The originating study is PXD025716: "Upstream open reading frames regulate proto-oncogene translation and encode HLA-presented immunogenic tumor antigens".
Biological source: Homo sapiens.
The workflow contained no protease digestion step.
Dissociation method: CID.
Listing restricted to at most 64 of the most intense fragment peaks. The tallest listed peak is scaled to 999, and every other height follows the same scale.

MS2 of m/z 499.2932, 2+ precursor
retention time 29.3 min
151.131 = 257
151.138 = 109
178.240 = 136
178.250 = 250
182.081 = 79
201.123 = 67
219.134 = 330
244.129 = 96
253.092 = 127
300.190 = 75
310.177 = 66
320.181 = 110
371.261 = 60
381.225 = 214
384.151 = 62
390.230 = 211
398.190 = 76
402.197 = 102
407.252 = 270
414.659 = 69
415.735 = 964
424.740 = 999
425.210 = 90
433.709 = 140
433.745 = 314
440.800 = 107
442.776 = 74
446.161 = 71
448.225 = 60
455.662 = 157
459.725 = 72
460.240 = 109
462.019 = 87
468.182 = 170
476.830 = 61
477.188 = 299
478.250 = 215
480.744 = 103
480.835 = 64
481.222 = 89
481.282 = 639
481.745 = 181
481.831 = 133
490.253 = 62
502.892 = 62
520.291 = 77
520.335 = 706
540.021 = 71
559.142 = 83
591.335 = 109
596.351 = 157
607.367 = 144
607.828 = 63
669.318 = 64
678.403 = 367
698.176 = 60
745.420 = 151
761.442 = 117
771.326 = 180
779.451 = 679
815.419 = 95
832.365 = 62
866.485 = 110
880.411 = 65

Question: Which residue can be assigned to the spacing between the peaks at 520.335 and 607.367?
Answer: The spacing comes out at 87.032. That corresponds to serine (S), residue mass 87.032.

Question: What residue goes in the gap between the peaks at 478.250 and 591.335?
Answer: That is a gap of 113.085, so it matches leucine or isoleucine (L/I) (residue mass 113.084).

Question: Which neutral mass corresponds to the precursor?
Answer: 996.572 Da; that is (m/z − 1.00728) times 2.

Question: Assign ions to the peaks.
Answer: 201.123 -> y2-H2O, 219.134 -> y2, 320.181 -> y3, 381.225 -> b7-H2O^2, 390.230 -> b7^2, 407.252 -> b3, 424.740 -> b8-H2O^2, 433.745 -> b8^2, 460.240 -> y5-H2O, 478.250 -> y5, 520.335 -> b4, 591.335 -> y6, 607.367 -> b5, 678.403 -> b6, 761.442 -> b7-H2O, 779.451 -> b7, 866.485 -> b8

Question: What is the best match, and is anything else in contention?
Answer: RHIISATSL [very strong]

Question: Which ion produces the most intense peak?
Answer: The ion b8-H2O^2 accounts for m/z 424.740: the first 8 residues (RHIISATS), charge 2+ after loss of water.

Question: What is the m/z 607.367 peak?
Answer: m/z 607.367: b5, the first 5 residues (RHIIS), charge 1+.